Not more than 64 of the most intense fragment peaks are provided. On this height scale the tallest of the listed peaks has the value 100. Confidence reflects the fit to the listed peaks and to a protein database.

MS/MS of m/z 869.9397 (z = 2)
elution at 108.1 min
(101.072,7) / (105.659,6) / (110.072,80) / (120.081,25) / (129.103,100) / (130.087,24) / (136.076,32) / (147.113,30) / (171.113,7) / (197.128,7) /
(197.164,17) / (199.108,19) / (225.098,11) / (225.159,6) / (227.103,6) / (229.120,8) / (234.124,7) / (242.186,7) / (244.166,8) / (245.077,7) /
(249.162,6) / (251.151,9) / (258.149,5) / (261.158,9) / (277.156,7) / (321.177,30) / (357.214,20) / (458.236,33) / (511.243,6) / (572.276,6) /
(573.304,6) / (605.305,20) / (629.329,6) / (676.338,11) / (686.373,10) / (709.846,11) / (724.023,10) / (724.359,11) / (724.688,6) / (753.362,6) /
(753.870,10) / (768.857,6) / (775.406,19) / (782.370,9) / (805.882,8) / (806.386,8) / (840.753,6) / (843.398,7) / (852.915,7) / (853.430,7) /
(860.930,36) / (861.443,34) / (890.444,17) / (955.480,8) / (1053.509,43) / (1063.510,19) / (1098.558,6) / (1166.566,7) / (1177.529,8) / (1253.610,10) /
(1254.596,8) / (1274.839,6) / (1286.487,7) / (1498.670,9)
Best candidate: KLDESIYDVAFHSSK
Assignment confidence: near certain, 99%
Modified residues: none; Monoisotopic mass: 1737.8574 Da; Precursor error: +4.3 ppm; Share of listed intensity explained: 70%; Protein match: Striatin-3 (STRN3, Q13033); Residues: 767-781
Peaks accounted for:
y_1-H2O 129.103
imm. H 110.072
y_9 1053.509
precursor-H2O 2+ 860.930
y_4 458.236
imm. Y 136.076
y_3 321.177
y_1 147.113
imm. F 120.081
y_1-NH3 130.087
b_3 357.214
y_5 605.305
y_7 775.406
b_9 1063.510
y_8 890.444
y_6 676.338
b_12 2+ 709.846
internal-HS 225.098
y_11 1253.610
b_6 686.373
b_13 2+ isotope 753.870
y_14 2+ isotope 806.386
internal-LD 229.120
y_14 2+ 805.882
internal-DE 245.077
internal-VA 171.113
y_10 1166.566
internal-IY 277.156
b_2 242.186
b_13 2+ 753.362
b_2-NH3 225.159
internal-IY-CO 249.162

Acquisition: The sample derives from Homo sapiens. Recorded for this sample: method: Q Exactive, LC-MS/MS. Digestion protease: trypsin. The experiment used HCD for fragmentation.